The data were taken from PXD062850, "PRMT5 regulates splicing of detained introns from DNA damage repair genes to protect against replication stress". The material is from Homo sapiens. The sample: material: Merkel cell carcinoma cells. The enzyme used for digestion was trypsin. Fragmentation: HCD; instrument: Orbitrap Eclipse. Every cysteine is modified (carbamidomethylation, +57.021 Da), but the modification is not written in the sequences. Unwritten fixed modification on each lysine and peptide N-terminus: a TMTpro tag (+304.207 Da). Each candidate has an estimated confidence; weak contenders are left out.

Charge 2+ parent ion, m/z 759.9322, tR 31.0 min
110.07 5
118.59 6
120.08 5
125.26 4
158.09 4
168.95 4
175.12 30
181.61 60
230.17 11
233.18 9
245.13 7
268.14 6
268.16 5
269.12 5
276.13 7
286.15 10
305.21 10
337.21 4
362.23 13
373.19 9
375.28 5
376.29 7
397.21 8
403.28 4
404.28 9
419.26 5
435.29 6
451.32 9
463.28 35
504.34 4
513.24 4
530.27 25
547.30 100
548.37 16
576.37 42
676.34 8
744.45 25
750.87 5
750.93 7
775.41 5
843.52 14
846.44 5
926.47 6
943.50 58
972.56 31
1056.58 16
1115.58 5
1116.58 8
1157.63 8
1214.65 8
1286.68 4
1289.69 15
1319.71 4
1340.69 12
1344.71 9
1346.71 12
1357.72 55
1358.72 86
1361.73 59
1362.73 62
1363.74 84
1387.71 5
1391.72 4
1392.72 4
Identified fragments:
mz,ion
175.12,y1 +R
547.30,y4 +PFQ
676.34,y5 +E
775.41,y6 +V
846.44,y7 +A
943.50,y8 +P
1056.58,y9 +L
1157.63,y10 +T
362.23,b1 +G
463.28,b2 +T
576.37,b3 +L
744.45,b5 +PA
843.52,b6 +V
972.56,b7 +E
158.09,y1-NH3
286.15,y2-NH3
530.27,y4-NH3
926.47,y8-NH3
435.29,a2
548.37,a3
750.93,precursor-H2O 2+
245.13,int PF
268.16,int PAV
276.13,int FQ
373.19,int PFQ
397.21,int PAVE
120.08,imm(F)
305.21,whole tag
Putative peptide: GTLPAVEPFQR
Assignment confidence: 99%
Runners-up: none found
Formula: C63[13C]7H112N16[15N]2O19; Theoretical neutral mass: 1517.8527 Da; Error: -1.9 ppm; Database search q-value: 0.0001; From protein: DNA-directed RNA polymerases I and III subunit RPAC2 (POLR1D, P0DPB6); Protein's organism: Homo sapiens; Order not shown by the fragments: P8-Q10